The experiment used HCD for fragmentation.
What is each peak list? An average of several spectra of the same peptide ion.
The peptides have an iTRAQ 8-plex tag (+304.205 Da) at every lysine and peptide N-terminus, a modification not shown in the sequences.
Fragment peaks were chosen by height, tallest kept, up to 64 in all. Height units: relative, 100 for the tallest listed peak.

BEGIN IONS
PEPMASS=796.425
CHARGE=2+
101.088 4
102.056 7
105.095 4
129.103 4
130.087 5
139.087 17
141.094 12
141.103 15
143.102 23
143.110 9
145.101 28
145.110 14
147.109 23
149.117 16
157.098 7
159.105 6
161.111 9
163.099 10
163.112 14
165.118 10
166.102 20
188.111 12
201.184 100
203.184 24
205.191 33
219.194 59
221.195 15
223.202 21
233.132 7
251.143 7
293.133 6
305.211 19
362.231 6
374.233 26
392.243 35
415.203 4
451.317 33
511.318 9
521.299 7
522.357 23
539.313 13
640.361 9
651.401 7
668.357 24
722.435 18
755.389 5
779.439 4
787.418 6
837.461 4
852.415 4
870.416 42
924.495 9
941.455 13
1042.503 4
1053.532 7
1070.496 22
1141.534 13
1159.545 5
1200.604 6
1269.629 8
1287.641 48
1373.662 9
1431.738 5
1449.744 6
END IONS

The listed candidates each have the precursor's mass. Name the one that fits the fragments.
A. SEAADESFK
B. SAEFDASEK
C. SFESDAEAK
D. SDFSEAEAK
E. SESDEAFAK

SFESDAEAK, listed as C.

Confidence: almost certain, 99%
Explained peaks:
y1: 451.317
y2: 522.357
y3: 651.401
y4: 722.435
y5: 837.461
y6: 924.495
y7: 1053.532
y8: 1200.604
b1: 392.243
b2: 539.313
b3: 668.357
b4: 755.389
b5: 870.416
b6: 941.455
b7: 1070.496
b8: 1141.534
b2-H2O: 521.299
a2: 511.318
a3: 640.361
a7: 1042.503
parent-H2O^2: 787.418
immonium E: 102.056
whole tag: 305.211